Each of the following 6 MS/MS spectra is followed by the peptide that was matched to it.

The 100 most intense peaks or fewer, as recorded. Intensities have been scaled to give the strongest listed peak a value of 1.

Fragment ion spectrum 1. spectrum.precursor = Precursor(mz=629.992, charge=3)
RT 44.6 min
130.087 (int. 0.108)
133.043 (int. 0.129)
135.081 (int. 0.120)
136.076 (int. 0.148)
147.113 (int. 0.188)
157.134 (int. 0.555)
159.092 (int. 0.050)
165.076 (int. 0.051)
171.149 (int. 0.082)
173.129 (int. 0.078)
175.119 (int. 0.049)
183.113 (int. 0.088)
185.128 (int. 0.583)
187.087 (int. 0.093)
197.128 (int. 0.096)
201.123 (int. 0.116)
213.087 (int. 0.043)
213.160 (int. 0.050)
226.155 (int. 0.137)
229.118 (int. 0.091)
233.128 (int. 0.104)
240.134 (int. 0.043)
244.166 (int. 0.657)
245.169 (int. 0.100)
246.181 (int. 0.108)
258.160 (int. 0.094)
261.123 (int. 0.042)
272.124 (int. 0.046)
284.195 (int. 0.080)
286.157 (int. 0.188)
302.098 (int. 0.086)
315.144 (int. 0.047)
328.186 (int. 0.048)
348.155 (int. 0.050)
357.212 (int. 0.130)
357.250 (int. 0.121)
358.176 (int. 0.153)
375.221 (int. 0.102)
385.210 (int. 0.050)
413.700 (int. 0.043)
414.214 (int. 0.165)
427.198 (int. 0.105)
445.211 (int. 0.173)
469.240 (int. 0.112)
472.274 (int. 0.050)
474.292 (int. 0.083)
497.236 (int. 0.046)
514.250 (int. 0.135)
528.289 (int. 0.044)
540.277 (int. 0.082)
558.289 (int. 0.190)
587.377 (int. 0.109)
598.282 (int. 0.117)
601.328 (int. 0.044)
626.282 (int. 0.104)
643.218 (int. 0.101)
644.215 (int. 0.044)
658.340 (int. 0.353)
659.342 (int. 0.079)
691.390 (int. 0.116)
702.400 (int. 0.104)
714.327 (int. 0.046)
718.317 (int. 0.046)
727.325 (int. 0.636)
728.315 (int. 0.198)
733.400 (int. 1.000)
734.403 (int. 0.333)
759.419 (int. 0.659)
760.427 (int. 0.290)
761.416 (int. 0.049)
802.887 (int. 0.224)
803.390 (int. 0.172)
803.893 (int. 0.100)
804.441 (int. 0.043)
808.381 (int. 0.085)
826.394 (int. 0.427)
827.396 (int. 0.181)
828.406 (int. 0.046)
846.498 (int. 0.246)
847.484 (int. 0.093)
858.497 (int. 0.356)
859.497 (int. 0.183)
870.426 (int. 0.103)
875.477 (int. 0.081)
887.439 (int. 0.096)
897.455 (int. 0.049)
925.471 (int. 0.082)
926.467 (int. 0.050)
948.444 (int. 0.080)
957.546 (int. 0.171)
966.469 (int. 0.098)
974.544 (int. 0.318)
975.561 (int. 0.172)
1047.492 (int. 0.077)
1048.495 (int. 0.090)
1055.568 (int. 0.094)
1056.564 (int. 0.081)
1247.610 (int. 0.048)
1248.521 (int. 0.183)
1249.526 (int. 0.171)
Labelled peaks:
ion	m/z
y1 +K	147.11
y2 +P	244.17
y3 +L	357.25
y4 +D	472.27
y5 +E	601.33
y6 +G	658.34
y8 +QT	887.44
y9 +C[+57.0215]	1047.49
y11 +SL	1247.61
y14^2+ +PPY	802.89
b2 +AI	185.13
b3 +V	284.20
y1-NH3	130.09
y2-H2O	226.16
y8-NH3	870.43
a2	157.13
internal-GED	302.10
internal-PYS	348.16
internal-PPY	358.18
internal-PPYS	445.21
internal-PPYSL	558.29
Imm-C(cam)	133.04
Imm-Y	136.08
y2 iso1	245.17
y6 iso1	659.34
y14^2+ iso1	803.39
y14^2+ iso2	803.89
y9 iso1	1048.50
Ranking:
#1 AIVPPYSLC[+57.0215]QTGEDLPK 99%
Chemical formula: C84H134N20O27S; Bonds covered: 11 of 16; Species: Homo sapiens; Stretches of unproven order: A1-I2, P4-Y6, S7-L8, Q10-T11

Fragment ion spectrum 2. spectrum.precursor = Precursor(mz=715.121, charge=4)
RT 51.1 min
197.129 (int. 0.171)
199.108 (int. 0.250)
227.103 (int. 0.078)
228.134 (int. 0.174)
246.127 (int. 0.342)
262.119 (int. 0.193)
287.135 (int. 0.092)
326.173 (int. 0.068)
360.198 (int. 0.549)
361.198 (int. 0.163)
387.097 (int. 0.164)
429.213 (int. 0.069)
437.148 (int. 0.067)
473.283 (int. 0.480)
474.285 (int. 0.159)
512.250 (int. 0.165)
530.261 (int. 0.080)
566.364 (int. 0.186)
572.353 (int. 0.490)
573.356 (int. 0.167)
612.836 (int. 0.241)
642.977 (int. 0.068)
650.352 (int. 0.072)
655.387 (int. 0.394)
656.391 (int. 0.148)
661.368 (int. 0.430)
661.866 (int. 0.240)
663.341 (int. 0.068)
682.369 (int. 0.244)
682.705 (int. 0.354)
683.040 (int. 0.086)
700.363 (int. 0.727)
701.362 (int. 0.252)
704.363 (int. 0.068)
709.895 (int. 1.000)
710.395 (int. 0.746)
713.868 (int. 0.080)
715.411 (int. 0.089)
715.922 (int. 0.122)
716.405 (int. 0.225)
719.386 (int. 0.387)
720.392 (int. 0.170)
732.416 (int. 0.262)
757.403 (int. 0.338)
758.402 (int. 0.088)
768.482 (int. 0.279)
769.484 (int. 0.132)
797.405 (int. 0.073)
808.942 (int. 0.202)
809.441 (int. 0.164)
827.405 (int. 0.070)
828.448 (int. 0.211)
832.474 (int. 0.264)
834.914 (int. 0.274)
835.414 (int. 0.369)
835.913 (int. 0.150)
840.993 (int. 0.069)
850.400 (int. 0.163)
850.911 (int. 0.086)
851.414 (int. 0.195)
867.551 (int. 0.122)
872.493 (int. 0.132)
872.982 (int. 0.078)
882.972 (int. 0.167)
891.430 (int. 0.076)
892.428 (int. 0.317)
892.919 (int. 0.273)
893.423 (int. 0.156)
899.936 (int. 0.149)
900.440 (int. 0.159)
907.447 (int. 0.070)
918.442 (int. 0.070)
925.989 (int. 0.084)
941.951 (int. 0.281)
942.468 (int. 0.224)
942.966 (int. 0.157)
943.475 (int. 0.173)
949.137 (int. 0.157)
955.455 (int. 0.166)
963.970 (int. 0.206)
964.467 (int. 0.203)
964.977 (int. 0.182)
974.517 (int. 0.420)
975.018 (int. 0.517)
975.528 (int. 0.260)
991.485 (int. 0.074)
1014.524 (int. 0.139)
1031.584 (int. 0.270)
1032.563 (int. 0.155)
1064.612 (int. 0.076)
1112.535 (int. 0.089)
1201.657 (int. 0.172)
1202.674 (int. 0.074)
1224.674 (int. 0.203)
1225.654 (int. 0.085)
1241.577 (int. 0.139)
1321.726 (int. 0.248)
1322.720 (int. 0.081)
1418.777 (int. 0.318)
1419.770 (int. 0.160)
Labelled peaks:
ion	m/z
y4	360.20
y5 +L	473.28
y6 +V	572.35
y7 +M[+15.9949]	719.39
y8 +L	832.47
y15^2+	808.94
b6	757.40
b9 +PEE	1112.54
b10 +E	1241.58
b14^2+	850.40
b15^2+ +V	899.94
b16^2+ +Q	963.97
b16^3+	642.98
y7-CH4SO	655.39
b15-NH3^2+	891.43
b16-NH3^2+	955.46
a2	246.13
internal-VPE	326.17
y4 iso1	361.20
y5 iso1	474.29
y6 iso1	573.36
y7-CH4SO iso1	656.39
y7 iso1	720.39
b6 iso1	758.40
y15^2+ iso1	809.44
b15^2+ iso1	900.44
b16^2+ iso1	964.47
b16^2+ iso2	964.98
Ranking:
#1 C[+57.0215]LLDRVPEEEKDTNVQVLM[+15.9949]VLGAGR 99%
Chemical formula: C120H205N35O41S2; Bonds covered: 11 of 24; Species: Homo sapiens; Stretches of unproven order: C1-V6, P7-E9, K11-N14, G22-R25

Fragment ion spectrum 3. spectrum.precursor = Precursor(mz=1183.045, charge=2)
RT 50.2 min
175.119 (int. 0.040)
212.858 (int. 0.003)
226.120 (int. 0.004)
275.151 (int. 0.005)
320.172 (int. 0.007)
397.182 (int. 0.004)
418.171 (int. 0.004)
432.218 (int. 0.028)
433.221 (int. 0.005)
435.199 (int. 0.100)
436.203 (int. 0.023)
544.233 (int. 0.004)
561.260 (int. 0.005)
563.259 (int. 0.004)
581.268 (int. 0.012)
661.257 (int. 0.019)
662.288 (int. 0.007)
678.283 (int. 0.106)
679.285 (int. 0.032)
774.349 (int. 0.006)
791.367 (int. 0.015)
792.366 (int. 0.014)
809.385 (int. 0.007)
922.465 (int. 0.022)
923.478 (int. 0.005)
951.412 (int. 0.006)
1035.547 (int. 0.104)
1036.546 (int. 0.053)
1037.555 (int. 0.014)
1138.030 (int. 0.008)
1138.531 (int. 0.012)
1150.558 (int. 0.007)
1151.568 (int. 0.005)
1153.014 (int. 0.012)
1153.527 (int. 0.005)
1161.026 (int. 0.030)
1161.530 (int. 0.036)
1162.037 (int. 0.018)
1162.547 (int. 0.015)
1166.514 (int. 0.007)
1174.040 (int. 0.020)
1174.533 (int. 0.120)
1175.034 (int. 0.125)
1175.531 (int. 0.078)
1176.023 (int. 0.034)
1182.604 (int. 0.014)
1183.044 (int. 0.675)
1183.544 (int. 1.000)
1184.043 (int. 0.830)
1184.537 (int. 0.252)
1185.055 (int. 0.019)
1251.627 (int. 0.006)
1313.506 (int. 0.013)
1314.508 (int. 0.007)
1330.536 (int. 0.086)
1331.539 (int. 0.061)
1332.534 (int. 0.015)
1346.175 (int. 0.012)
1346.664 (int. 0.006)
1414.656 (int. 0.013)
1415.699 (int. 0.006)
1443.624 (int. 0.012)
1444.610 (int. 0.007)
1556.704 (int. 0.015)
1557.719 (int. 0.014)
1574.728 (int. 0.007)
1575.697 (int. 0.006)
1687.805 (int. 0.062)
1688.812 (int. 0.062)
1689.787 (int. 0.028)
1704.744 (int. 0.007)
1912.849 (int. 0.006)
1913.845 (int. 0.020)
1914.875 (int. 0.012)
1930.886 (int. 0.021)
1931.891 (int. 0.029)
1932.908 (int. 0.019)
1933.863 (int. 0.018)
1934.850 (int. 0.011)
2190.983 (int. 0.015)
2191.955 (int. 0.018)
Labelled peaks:
ion	m/z
y1 +R	175.12
y3 +QE	432.22
y4 +E	561.26
y6 +FT	809.39
y7 +L	922.47
y8 +I	1035.55
y10 +TD	1251.63
y12 +C[+57.0215]Y	1574.73
y13 +L	1687.81
y15 +QD	1930.89
b2 +RY	320.17
b3 +D	435.20
b4 +Q	563.26
b5 +D	678.28
b6 +L	791.37
b7 +C[+57.0215]	951.41
b10 +YTD	1330.54
b11 +I	1443.62
b12 +L	1556.70
b15 +FTE	1933.86
b17 +QE	2190.98
y4-NH3	544.23
y15-NH3	1913.85
y17-NH3	2191.96
b3-NH3	418.17
b5-NH3	661.26
b6-NH3	774.35
b10-NH3	1313.51
precursor-H2O^2+	1174.04
precursor-NH3^2+	1174.53
precursor^2+	1183.04
y3 iso1	433.22
b3 iso1	436.20
b5 iso1	679.29
b6 iso1	792.37
y8 iso1	1036.55
y8 iso2	1037.56
precursor-NH3^2+ iso1	1175.03
precursor-NH3^2+ iso2	1175.53
precursor-NH3^2+ iso3	1176.02
precursor^2+ iso1	1183.54
precursor^2+ iso2	1184.04
precursor^2+ iso3	1184.54
b10-NH3 iso1	1314.51
b10 iso1	1331.54
b10 iso2	1332.53
b12 iso1	1557.72
y13 iso1	1688.81
y15 iso1	1931.89
y15 iso2	1932.91
b15 iso1	1934.85
Ranking:
#1 RYDQDLC[+57.0215]YTDILFTEQER 99%
Chemical formula: C102H153N27O36S; Bonds covered: 13 of 17; Species: Homo sapiens; Stretches of unproven order: R1-Y2, T9-D10, F13-T14, Q16-E17

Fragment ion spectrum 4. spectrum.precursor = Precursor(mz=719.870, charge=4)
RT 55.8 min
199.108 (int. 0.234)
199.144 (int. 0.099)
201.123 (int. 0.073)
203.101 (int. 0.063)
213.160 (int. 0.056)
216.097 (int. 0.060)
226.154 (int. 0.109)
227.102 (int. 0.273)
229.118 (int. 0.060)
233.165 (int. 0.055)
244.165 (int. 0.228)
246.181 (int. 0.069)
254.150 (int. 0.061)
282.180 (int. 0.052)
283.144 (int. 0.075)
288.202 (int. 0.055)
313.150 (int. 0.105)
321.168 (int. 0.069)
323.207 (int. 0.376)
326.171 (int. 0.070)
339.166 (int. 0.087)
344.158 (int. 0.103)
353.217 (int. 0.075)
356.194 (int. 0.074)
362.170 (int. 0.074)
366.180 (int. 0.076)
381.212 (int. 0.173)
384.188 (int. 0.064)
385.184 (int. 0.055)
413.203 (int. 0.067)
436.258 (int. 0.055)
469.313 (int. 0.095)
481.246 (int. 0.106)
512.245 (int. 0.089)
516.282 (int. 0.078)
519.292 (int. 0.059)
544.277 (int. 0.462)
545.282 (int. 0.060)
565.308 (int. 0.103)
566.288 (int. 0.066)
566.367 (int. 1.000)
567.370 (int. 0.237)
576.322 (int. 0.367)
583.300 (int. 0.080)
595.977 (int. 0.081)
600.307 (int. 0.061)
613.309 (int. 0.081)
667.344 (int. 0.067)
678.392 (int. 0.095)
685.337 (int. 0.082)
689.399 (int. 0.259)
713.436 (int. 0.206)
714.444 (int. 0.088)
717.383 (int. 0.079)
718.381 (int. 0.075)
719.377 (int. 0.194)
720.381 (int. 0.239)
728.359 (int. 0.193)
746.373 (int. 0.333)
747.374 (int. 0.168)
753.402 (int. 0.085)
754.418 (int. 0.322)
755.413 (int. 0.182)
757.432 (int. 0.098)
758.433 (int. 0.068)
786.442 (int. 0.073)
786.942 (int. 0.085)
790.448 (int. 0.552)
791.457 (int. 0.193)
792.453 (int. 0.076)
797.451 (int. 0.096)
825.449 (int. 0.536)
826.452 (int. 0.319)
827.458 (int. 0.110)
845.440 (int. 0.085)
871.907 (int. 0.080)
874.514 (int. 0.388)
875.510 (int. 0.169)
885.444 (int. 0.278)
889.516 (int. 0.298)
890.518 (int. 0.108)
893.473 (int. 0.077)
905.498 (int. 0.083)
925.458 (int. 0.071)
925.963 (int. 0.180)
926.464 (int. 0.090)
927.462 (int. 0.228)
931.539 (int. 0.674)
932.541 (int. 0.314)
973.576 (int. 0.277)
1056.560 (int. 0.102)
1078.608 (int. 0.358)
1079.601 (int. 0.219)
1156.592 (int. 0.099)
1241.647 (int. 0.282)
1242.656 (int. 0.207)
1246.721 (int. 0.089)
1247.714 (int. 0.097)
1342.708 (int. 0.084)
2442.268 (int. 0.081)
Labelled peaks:
ion	m/z
y2 +VK	246.18
y4 +C[+57.0215]L	519.29
y5 +G	576.32
y6 +L	689.40
y7 +T	790.45
y8 +V	889.52
y18^2+	925.46
b2 +TT	203.10
b6	583.30
b7 +Y	746.37
y8-H2O^2+	436.26
b6-H2O	565.31
b7-H2O	728.36
b7 iso1	747.37
y7 iso1	791.46
y8 iso1	890.52
Ranking:
#1 TTPPSVYPLAPGSAAQTNSM[+15.9949]VTLGC[+57.0215]LVK 90%
Chemical formula: C125H206N32O41S2; Bonds covered: 10 of 27; Stretches of unproven order: P3-V6, P8-A10, P11-M20, C25-L26, V27-K28

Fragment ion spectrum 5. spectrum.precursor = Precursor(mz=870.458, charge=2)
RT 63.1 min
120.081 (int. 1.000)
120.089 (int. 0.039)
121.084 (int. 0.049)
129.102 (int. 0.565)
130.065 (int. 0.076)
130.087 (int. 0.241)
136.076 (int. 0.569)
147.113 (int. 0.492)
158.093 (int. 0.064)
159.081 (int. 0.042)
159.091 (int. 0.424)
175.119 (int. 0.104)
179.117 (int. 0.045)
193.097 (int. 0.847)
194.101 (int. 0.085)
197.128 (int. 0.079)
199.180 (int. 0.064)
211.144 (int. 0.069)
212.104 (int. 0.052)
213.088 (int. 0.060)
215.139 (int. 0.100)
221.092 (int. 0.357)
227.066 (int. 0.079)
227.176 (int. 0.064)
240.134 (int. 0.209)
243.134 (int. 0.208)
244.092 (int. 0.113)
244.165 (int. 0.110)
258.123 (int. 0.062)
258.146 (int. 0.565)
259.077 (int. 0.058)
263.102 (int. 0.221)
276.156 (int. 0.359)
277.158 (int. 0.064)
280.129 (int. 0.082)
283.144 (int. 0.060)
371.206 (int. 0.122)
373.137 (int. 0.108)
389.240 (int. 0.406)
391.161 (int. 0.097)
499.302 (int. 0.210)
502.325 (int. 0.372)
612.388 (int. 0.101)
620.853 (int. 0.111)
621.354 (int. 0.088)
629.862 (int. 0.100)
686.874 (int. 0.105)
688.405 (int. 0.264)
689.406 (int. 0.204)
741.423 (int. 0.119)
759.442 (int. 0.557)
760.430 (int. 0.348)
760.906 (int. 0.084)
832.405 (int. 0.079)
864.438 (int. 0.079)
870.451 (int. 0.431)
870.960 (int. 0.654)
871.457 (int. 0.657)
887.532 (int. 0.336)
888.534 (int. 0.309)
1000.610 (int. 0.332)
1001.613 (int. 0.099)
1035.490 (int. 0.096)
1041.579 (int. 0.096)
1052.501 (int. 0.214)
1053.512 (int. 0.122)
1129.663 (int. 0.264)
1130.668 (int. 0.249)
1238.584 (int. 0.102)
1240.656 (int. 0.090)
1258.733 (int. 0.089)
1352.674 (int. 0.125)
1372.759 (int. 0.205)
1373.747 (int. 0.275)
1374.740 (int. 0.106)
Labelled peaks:
ion	m/z
y1 +K	147.11
y2 +E	276.16
y3 +L	389.24
y4 +L	502.33
y5 +W	688.41
y6 +A	759.44
y7 +K	887.53
y8 +L	1000.61
y9 +E	1129.66
y11 +DQ	1372.76
y11^2+	686.87
b2 +GY	221.09
b9	1052.50
b10 +W	1238.58
y1-H2O	129.10
y1-NH3	130.09
y2-H2O	258.15
y6-H2O	741.42
y10-NH3^2+	620.85
b9-NH3	1035.49
a2	193.10
precursor^2+	870.45
internal-LL-CO	199.18
internal-EL-CO	215.14
internal-LL	227.18
internal-EL	243.13
internal-DQ	244.09
internal-AW	258.12
internal-FD	263.10
internal-AWL	371.21
internal-DQE	373.14
internal-FDQ	391.16
internal-LKAW	499.30
Imm-F	120.08
Imm-Y	136.08
Imm-W	159.09
Imm-F iso1	121.08
a2 iso1	194.10
y2 iso1	277.16
y10-NH3^2+ iso1	621.35
y5 iso1	689.41
precursor^2+ iso1	870.96
precursor^2+ iso2	871.46
y7 iso1	888.53
y8 iso1	1001.61
b9 iso1	1053.51
y9 iso1	1130.67
Ranking:
#1 GYFDQELKAWLLEK 99%
Chemical formula: C83H122N18O23; Bonds covered: 11 of 13; Species: Homo sapiens; Stretches of unproven order: G1-Y2, D4-Q5

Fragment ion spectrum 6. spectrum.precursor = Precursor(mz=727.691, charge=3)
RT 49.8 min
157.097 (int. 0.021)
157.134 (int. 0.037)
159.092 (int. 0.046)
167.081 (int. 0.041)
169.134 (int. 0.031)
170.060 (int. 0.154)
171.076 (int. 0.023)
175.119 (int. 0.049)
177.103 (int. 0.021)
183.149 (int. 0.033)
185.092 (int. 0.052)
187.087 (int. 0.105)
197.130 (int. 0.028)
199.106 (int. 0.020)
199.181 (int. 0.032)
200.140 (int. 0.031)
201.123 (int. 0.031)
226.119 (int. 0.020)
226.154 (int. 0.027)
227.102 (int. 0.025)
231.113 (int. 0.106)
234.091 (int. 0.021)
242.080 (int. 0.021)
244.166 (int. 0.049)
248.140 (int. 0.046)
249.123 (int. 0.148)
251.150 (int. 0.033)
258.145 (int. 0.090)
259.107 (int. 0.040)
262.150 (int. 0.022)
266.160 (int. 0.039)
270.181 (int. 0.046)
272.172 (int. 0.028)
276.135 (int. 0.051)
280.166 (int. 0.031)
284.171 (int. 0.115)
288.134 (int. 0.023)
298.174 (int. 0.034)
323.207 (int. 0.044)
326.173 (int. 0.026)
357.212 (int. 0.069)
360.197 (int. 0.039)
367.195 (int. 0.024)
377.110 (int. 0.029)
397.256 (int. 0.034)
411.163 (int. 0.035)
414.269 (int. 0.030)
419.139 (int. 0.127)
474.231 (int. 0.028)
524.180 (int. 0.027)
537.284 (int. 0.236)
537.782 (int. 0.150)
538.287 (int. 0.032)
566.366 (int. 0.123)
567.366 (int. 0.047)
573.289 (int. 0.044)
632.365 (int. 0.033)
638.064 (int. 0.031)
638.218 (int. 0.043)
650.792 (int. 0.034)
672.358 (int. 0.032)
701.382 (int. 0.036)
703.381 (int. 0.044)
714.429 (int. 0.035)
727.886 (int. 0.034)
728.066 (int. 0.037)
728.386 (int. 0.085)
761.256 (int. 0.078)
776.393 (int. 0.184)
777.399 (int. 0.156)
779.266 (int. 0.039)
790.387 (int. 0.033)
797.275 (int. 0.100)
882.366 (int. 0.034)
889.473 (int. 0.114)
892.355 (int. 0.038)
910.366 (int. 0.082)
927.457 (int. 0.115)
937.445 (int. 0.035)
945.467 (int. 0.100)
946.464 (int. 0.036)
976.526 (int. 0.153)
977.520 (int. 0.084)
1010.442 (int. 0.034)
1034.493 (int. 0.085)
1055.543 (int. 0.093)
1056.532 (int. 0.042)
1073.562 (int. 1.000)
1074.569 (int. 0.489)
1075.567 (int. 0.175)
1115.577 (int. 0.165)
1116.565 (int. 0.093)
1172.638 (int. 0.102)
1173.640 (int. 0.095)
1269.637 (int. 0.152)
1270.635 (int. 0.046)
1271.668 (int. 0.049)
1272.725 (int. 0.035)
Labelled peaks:
ion	m/z
y2 +HK	284.17
y3 +L	397.26
y6 +SYE	776.39
y7 +I	889.47
y9 +PS	1073.56
y9^2+	537.28
y10 +V	1172.64
b7	797.28
b8 +L	910.37
y2-H2O	266.16
y9-H2O	1055.54
y9-NH3	1056.53
b2-H2O	259.11
b3-H2O	419.14
b7-H2O	779.27
b8-H2O	892.36
a2	249.12
a8	882.37
internal-PS-CO	157.10
internal-PS-H2O	167.08
internal-VP-CO	169.13
internal-PS	185.09
internal-VP	197.13
internal-SI	201.12
internal-LH	251.15
internal-SGL	258.15
internal-GLV	270.18
internal-PSI-H2O	280.17
internal-PSI	298.17
internal-SGLV	357.21
internal-C[+57.0215]TD	377.11
internal-FC[+57.0215]TD	524.18
y9^2+ iso1	537.78
y9^2+ iso2	538.29
y6 iso1	777.40
y9 iso1	1074.57
y9 iso2	1075.57
y10 iso1	1173.64
Ranking:
#1 EFC[+57.0215]TDSGLVVPSISYELHK 99%
Chemical formula: C97H149N23O32S; Bonds covered: 8 of 18; Species: Homo sapiens; Stretches of unproven order: E1-G7, P11-S12, S14-E16, H18-K19

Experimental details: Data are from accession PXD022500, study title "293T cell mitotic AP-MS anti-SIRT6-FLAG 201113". Sample source (organism): Homo sapiens. Paclitaxel-arrested 293T cells lysed, anti-FLAG immunoprecipitation, SDS-PAGE, in-gel tryptic digestion; nano-LC C18 120 min gradient, Q Exactive HF-X DDA, ion trap CID MS/MS; Sequest HT/Proteome Discoverer and SAINT scoring. Recorded for this sample: strain: HEK293T; material: cells; treatment: paclitaxel (mitotic arrest); time: mitosis; medium: DMEM with 10% fetal bovine serum; extract: anti-FLAG immunoprecipitation, in-gel digest. Digestion protease: trypsin. Fragmentation by HCD.